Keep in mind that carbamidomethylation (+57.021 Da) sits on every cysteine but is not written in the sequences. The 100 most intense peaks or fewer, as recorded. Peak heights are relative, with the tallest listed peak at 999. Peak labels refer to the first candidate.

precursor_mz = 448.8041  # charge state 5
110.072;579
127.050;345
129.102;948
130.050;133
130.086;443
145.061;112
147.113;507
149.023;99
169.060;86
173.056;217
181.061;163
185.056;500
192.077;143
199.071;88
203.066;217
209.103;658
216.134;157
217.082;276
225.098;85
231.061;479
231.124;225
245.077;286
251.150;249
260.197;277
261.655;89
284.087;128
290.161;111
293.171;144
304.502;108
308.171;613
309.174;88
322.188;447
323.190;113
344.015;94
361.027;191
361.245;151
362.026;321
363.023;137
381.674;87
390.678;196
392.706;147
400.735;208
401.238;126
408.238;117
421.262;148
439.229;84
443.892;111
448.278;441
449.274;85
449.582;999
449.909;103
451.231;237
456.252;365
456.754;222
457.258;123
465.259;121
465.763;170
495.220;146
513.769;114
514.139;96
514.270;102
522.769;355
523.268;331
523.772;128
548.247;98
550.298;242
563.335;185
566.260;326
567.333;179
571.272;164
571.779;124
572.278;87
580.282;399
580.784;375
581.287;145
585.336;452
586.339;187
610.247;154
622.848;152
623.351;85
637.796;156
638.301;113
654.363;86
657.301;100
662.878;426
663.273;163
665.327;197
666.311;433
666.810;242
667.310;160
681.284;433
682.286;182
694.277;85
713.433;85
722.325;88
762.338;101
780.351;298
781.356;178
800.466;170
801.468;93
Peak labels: 110.07 is H immonium, 129.10 is y1-H2O, 130.09 is y1-NH3, 147.11 is y1, 260.20 is y2, 290.16 is b3-H2O, 293.17 is y5++, 308.17 is b3, 309.17 is b3 isotope, 322.19 is internal AHL, 323.19 is internal AHL isotope, 361.25 is y3, 381.67 is b7-H2O++, 390.68 is b7++, 400.74 is y7++, 401.24 is y7++ isotope, 439.23 is internal HSTL, 451.23 is internal AHLE, 456.25 is y8-H2O++, 456.75 is y8-H2O++ isotope, 457.26 is y8-H2O++ 2nd isotope, 465.26 is y8++, 495.22 is internal HLED, 513.77 is y9-H2O++, 514.27 is y9-H2O++ isotope, 522.77 is y9++, 523.27 is y9++ isotope, 523.77 is y9++ 2nd isotope, 550.30 is b5, 567.33 is y5-H2O, 571.27 is y10-H2O++, 580.28 is y10++, 580.78 is y10++ isotope, 581.29 is y10++ 2nd isotope, 585.34 is y5, 586.34 is y5 isotope, 637.80 is y11++, 638.30 is y11++ isotope, 657.30 is y12-H2O++, 665.33 is b6, 666.31 is y12++, 666.81 is y12++ isotope, 667.31 is y12++ 2nd isotope, 713.43 is y6, 762.34 is b7-H2O, 780.35 is b7, 781.36 is b7 isotope, 800.47 is y7, 801.47 is y7 isotope
Candidates, best first:
* VAHLEDDEGDDDESKHSTLK (prob. 0.99)
Molecular formula: C91H142N26O40; Precursor mass error: -1.6 ppm; Backbone bonds with an ion: 15 of 19; From protein: Mitogen-activated protein kinase kinase kinase kinase 3 (MAP4K3, Q8IVH8); Position in protein: 409-428; Neutral mass: 2238.984 Da

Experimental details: Sample organism: Homo sapiens. Fragmentation was carried out by HCD.